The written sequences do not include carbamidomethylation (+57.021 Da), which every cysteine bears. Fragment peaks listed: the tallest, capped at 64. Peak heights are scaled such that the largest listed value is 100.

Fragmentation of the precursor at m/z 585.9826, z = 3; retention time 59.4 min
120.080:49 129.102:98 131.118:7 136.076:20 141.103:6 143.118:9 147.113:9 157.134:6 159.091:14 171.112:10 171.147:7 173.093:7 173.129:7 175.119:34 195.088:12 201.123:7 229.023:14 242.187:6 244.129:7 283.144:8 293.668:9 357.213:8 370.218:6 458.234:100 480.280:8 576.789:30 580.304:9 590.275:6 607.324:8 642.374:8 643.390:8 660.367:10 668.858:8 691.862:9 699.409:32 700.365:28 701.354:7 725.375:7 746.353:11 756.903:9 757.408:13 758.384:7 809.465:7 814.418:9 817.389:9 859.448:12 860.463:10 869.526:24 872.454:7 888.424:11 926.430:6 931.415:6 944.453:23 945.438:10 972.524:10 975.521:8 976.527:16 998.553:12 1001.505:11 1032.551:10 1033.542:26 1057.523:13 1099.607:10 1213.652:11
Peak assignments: [(175.12, "y(1)"), (458.23, "y(4)"), (293.67, "y(5)++"), (699.41, "y(6)"), (869.53, "y(8)"), (998.55, "y(9)"), (1099.61, "y(10)"), (1213.65, "y(11)"), (607.32, "y(11)++"), (700.37, "y(12)++"), (756.90, "y(13)++"), (814.42, "y(14)++"), (244.13, "b(2)"), (357.21, "b(3)"), (758.38, "b(6)"), (944.45, "b(8)"), (1057.52, "b(9)"), (691.86, "y(12)-NH3++"), (926.43, "b(8)-H2O"), (580.30, "precursor-NH3+++"), (143.12, "GI-CO internal"), (171.11, "GI internal"), (242.19, "LK internal"), (159.09, "Imm-W"), (757.41, "y(13)++ 13C")]
Best hit: KDIWNTEGILKPADR
P(correct): 0.99
Modifications: none
Formula: C78H126N22O24
Calculated monoisotopic mass: 1754.9315 Da
Mass error: -3.2 ppm
Matched intensity: 45%
Backbone bonds with an ion: 12 of 14
From protein: Ankyrin-3 (ANK3, Q12955)
Position in protein: 3443-3457
Neutral mass: 1754.926 Da

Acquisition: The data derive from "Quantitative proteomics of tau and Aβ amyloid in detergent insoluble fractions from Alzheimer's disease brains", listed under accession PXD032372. The analysed material came from Homo sapiens. Conditions of this sample: material: frontal cortex; clinical group: Alzheimer's disease. Protease for the digest: trypsin. Note that the data were acquired on Orbitrap Eclipse with HCD fragmentation.